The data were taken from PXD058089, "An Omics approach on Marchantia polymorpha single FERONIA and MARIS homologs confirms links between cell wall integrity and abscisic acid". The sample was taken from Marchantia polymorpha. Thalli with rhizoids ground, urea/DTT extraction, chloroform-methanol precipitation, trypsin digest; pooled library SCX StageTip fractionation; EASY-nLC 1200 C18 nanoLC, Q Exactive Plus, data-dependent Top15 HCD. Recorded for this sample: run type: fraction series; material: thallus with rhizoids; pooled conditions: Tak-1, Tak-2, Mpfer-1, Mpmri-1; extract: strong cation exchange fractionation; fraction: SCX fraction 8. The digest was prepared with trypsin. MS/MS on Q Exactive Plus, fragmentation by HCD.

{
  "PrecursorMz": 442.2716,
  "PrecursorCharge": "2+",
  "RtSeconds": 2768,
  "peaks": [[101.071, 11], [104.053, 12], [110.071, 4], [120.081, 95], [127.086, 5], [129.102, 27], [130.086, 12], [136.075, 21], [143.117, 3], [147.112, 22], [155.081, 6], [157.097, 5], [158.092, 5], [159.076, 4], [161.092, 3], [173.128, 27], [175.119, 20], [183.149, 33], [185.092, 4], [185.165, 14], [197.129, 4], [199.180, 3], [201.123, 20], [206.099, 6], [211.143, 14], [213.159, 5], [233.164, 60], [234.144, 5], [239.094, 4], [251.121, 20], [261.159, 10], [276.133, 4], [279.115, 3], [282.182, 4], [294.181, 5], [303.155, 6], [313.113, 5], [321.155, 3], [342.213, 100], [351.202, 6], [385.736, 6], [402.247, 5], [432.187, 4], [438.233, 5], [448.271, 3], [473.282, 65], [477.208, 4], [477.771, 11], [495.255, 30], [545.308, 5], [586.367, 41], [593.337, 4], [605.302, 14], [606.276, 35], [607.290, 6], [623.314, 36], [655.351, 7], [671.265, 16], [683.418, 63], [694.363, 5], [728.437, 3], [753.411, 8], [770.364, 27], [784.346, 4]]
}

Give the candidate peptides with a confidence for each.
ISPLAQVR
Match confidence: 99%
Not ruled out: none

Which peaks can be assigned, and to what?
101.07,Imm-Q
158.09,y1-17
173.13,a2
175.12,y1
201.12,b2
282.18,int. PLA
342.21,y6^2+
402.25,y3
473.28,y4
586.37,y5
683.42,y6
Further peaks fit a co-eluting peptide: LFQGSGFK [z=2] - y1 147.11, b2 261.16, y2 294.18, y3 351.20, y4 438.23, y5 495.26, y6 623.31